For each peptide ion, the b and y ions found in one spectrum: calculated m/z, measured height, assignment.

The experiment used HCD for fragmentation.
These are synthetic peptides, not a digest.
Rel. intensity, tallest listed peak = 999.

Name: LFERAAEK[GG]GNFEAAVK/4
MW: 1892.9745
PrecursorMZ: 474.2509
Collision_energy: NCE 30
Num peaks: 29
147.113 749 y1
159.113 20 y3++
194.631 30 y4++
246.181 420 y2
261.160 230 b2
273.655 30 b4++
317.218 330 y3
332.687 100 y6++
388.255 999 y4
409.214 40 b7++
517.298 809 y5
526.595 200 b13+++
530.283 70 b8++
539.288 280 y9++
545.281 290 y14+++
546.303 50 b4
550.274 190 b14+++
558.793 120 b9++
583.297 50 b15+++
594.304 480 y15+++
617.341 60 b5
664.366 859 y6
688.378 130 b6
689.349 100 b11++
752.897 50 y13++
778.409 300 y7
789.389 70 b13++
817.420 310 b7
835.431 819 y8

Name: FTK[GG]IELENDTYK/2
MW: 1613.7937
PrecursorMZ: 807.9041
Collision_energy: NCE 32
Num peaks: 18
147.113 120 y1
249.123 70 b2
310.176 150 y2
411.224 170 y3
491.261 290 b3
526.251 100 y4
604.345 90 b4
640.294 200 y5
683.846 200 y10++
733.388 60 b5
734.370 90 y11++
769.336 280 y6
846.472 30 b6
882.420 400 y7
1011.463 999 y8
1124.547 859 y9
1366.685 130 y10
1467.733 20 y11

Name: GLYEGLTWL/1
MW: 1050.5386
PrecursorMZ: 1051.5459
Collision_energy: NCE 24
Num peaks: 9
318.181 90 y2
419.229 110 y3
520.240 160 b5
589.334 160 y5
633.324 619 b6
718.377 130 y6
734.372 999 b7
881.440 140 y7
920.451 589 b8

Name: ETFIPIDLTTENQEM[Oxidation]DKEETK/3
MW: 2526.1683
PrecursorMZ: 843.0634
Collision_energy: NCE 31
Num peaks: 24
147.113 159 y1
231.098 363 b2
248.160 340 y2
377.203 91 y3
378.166 749 b3
491.250 91 b4
506.246 182 y4
634.341 272 y5
698.798 45 y11++
749.368 182 y6
799.846 91 y13++
856.388 182 y14++
896.403 136 y7
913.902 386 y15++
970.444 91 y16++
1018.970 999 y17++
1025.446 68 y8
1075.512 91 y18++
1075.994 68 b18++
1153.504 68 y9
1267.547 159 y10
1396.590 136 y11
1497.637 182 y12
1598.685 159 y13

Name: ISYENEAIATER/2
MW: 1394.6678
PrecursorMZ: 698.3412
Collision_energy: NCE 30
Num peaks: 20
175.119 150 y1
201.123 280 b2
304.162 100 y2
364.187 50 b3
405.209 260 y3
476.246 869 y4
493.229 90 b4
516.751 20 y9++
589.330 589 y5
598.283 90 y10++
641.799 10 y11++
660.367 989 y6
736.315 40 b6
789.410 460 y7
807.352 60 b7
903.453 999 y8
920.436 10 b8
1032.496 659 y9
1195.559 450 y10
1282.591 460 y11